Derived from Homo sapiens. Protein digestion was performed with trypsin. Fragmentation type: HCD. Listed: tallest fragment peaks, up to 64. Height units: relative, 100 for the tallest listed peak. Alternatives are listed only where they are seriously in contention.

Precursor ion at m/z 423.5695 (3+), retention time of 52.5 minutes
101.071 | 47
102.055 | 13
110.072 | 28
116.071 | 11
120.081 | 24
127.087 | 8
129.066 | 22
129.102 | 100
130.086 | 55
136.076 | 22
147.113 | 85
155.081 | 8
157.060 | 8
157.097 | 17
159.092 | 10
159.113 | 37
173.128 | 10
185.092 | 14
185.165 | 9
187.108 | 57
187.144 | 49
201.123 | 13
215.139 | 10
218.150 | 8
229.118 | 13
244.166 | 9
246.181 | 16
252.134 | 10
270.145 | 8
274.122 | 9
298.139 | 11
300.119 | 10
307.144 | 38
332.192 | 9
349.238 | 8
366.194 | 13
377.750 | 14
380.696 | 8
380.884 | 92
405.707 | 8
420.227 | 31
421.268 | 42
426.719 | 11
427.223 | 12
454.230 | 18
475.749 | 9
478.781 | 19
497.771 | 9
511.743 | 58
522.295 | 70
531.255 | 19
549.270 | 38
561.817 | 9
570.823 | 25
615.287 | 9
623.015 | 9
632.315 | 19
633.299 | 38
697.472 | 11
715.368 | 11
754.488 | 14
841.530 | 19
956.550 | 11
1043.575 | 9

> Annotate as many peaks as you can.
a2 = 101.071, b2 = 129.066, y1-H2O = 129.102, y1-NH3 = 130.086, y1 = 147.113, y2-NH3 = 201.123, y2 = 218.150, internal PSD = 300.119, y6^2 = 349.238, y7^2 = 377.750, y11^3 = 380.884, y8^2 = 421.268, y9^2 = 478.781, y10^2 = 522.295, y11-H2O^2 = 561.817, y11^2 = 570.823, y6 = 697.472, y7 = 754.488, y8 = 841.530, y9 = 956.550, y10 = 1043.575

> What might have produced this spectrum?
GAPSDSGPLRIAK
Estimated probability: 99%